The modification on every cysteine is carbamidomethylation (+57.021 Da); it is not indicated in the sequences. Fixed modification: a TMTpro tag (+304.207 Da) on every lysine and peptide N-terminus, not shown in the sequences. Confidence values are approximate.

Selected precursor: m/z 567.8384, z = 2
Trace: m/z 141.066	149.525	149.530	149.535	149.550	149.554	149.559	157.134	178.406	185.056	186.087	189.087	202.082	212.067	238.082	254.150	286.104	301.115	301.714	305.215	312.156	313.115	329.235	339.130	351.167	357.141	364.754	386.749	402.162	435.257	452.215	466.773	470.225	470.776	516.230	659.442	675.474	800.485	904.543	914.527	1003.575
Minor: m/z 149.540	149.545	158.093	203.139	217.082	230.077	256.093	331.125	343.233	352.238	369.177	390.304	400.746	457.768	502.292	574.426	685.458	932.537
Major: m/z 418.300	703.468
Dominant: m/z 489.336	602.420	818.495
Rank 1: IALTDNAL [99%]
Modifications: only the fixed ones
Elemental formula: C44[13C]7H88N10[15N]2O16
Precursor mass error: +0.5 ppm
Bonds covered: 7 of 7
Organism: Homo sapiens
Measured neutral mass: 1133.662 Da
Ions assigned:
- int NA-CO, 158.09
- int NA, 186.09
- int TD-CO, 189.09
- int DN-CO, 202.08
- y2+, 203.14
- int TD, 217.08
- int DN, 230.08
- int DNA, 301.12
- whole tag, 305.22
- int TDN-H2O, 313.12
- int TDN, 331.13
- a1+, 390.30
- int TDNA, 402.16
- b1+, 418.30
- b2+, 489.34
- y5-NH3+, 516.23
- a3+, 574.43
- b3+, 602.42
- a4+, 675.47
- b4-H2O+, 685.46
- b4+, 703.47
- b5-H2O+, 800.49
- b5+, 818.50
- a6+, 904.54
- b6-H2O+, 914.53
- b6+, 932.54
- b7+, 1003.58

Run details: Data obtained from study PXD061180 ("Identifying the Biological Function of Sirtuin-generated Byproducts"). Sample species: Homo sapiens. The proteins were cleaved with trypsin. Recorded with HCD fragmentation (instrument: Orbitrap Fusion Lumos).